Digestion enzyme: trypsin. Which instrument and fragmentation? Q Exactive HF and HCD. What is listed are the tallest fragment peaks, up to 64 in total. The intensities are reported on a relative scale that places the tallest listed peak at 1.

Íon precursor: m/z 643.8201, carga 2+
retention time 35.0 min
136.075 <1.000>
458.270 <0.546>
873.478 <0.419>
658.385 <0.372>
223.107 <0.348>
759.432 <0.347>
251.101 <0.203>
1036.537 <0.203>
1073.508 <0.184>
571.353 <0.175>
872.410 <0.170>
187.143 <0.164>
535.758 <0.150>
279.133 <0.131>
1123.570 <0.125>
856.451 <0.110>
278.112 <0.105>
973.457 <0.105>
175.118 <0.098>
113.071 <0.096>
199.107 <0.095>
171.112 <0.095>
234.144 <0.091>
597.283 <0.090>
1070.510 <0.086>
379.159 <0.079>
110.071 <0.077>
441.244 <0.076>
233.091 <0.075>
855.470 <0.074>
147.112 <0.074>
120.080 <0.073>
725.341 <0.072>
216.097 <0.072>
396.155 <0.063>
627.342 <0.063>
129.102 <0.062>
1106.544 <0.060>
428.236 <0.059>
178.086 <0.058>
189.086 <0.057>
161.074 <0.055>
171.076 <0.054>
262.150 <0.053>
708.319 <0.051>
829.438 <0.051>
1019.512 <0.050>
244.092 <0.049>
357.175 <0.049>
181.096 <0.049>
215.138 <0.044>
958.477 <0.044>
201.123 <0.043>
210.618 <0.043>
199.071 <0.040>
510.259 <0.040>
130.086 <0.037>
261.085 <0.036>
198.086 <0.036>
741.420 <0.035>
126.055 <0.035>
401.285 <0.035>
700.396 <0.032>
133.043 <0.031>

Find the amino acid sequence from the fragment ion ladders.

With a charge of 2+, the precursor at m/z 643.8201 amounts to 1285.626 Da as a neutral molecule.

y series read C-terminus first; origin at water plus a proton (19.018):
y1 175.118: +156.100 = R
y2 262.150: +87.032 = S
y4 458.270: +196.120 = a gap that could be P + V
y5 571.353: +113.083 = L/I
y6 658.385: +87.032 = S
y7 759.432: +101.047 = T
y8 873.478: +114.046 = N
y9 1036.537: +163.059 = Y
y10 1123.570: +87.033 = S
The gap from the last y ion to the whole peptide (MH+) is 163.06, which corresponds to Y

That gives YSYNTSL(196.120 Da)SR; these steps do not settle the rest. I and L are not distinguished.

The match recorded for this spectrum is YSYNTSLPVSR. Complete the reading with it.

Gap 196.120 -> PV (196.121)
Its calculated mass is 1285.630 Da, and the precursor gives 1285.626.

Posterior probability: 99%
Peak annotations: y(1) = 175.118, y(2) = 262.150, y(4) = 458.270, y(5) = 571.353, y(6) = 658.385, y(7) = 759.432, y(8) = 873.478, y(9) = 1036.537, y(10) = 1123.570, b(2) = 251.101, y(4)-NH3 = 441.244, y(7)-H2O = 741.420, y(8)-H2O = 855.470, y(8)-NH3 = 856.451, y(8)-H2O 2+ = 428.236, y(9)-NH3 = 1019.512, y(9)-NH3 2+ = 510.259, y(10)-NH3 = 1106.544, b(2)-H2O = 233.091, b(3)-H2O = 396.155, a(2) = 223.107, TS-H2O internal = 171.076, TS internal = 189.086, NT-H2O internal = 198.086, SL internal = 201.123, NT internal = 216.097, YN internal = 278.112, YNT internal = 379.159, Imm-Y = 136.075